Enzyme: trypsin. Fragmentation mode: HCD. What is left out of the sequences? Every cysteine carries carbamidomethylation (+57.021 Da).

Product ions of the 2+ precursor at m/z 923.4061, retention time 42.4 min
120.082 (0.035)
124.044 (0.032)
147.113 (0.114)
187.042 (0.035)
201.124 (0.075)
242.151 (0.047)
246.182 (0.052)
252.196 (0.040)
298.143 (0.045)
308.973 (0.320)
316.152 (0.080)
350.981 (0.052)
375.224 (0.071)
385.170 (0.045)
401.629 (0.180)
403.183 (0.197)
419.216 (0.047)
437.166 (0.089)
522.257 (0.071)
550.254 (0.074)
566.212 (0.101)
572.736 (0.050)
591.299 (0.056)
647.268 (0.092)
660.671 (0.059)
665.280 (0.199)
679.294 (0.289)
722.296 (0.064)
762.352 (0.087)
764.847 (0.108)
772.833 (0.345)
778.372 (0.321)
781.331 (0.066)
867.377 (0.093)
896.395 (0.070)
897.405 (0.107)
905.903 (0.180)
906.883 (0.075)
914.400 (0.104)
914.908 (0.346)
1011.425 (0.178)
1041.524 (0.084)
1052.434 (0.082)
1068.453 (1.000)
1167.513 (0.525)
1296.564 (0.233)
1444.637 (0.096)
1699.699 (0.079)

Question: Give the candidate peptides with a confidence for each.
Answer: ISSDFEVGDSM[Oxidation]ASEEVK - 98%

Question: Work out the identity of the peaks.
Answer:
| m/z | ion |
|---|---|
| 147.11 | y1 |
| 246.18 | y2 |
| 375.22 | y3 |
| 591.30 | y5 |
| 896.40 | y8 |
| 1011.43 | y9 |
| 1068.45 | y10 |
| 1167.51 | y11 |
| 1296.56 | y12 |
| 201.12 | b2 |
| 403.18 | b4 |
| 550.25 | b5 |
| 679.29 | b6 |
| 1699.70 | b16 |
| 385.17 | b4-H2O |
| 522.26 | a5 |
| 914.40 | precursor-H2O(2+) |
| 437.17 | internal SSDF |
| 120.08 | imm F |

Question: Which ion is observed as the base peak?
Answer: The peak at m/z 1068.453 is the ion y10, which here means the last 10 residues (GDSMASEEVK), charge 1+.

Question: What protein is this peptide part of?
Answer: Conserved oligomeric Golgi complex subunit 4 (COG4, Q9H9E3), residues 377 to 393.

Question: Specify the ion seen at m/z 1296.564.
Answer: What appears at m/z 1296.564 is y12, namely the last 12 residues (EVGDSMASEEVK), charge 1+.

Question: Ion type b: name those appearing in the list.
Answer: b2, b4, b5, b6 and b16.